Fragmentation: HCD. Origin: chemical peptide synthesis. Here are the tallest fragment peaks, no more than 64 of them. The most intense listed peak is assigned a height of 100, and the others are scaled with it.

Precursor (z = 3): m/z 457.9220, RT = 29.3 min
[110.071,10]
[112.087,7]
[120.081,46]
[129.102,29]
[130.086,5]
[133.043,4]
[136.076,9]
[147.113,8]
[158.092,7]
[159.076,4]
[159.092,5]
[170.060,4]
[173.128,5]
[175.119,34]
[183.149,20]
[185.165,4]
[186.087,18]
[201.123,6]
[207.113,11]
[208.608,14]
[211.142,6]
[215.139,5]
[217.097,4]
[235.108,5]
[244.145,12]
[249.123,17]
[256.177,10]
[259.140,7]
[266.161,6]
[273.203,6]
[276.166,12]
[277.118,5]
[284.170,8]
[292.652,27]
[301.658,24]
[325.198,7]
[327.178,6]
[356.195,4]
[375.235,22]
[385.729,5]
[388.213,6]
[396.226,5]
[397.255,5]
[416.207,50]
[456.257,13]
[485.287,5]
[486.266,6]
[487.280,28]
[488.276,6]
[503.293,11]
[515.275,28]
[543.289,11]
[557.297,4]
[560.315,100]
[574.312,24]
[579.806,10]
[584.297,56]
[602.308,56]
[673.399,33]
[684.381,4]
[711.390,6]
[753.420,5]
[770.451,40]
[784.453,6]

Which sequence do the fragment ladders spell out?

The 3+ precursor at m/z 457.9220 corresponds to a neutral mass of 1370.744 Da.

Starting from water plus a proton (19.018), the y series reads from the C-terminus:
y1 175.119: +156.101 = R
y2 276.166: +101.047 = T
y3 375.235: +99.069 = V
y4 503.293: +128.058 = Q
y5 560.315: +57.022 = G
y6 673.399: +113.084 = L/I
y7 770.451: +97.052 = P
What is left from the last y ion to MH+: 601.30 = a gap that this step does not resolve

For the b series, read from the N-terminus and start from a proton (1.007):
b2 256.177: +255.170 = a gap that fits R + V (order open)
b3 416.207: +160.030 = C(+57.02)
b4 515.275: +99.068 = V
b5 602.308: +87.033 = S

Result: {255.170}C(cam)VSPLGQVTR, incomplete where a mass is shown. L is written for L/I.

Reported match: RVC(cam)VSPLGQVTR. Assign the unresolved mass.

Gap 255.170 -> RV (255.170)
Calculated mass 1370.745 Da; observed 1370.744 Da.

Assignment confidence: confident, 99%
Fragment assignments:
immonium R-NH3: 112.087
b2-NH3++: 120.081
immonium C(cam): 133.043
y1-NH3: 158.092
int. VT-CO: 173.128
y1: 175.119
int. GQ: 186.087
int. VT: 201.123
b3++: 208.608
b2: 256.177
y2-NH3: 259.140
y2: 276.166
b5-H2O++: 292.652
b5++: 301.658
y3: 375.235
y7++: 385.729
a3: 388.213
int. PLGQ: 396.226
b3: 416.207
y4-H2O: 485.287
y4-NH3: 486.266
a4: 487.280
y4: 503.293
b4: 515.275
y5-NH3: 543.289
y5: 560.315
a5: 574.312
b5-H2O: 584.297
b5: 602.308
y6: 673.399
y7-NH3: 753.420
y7: 770.451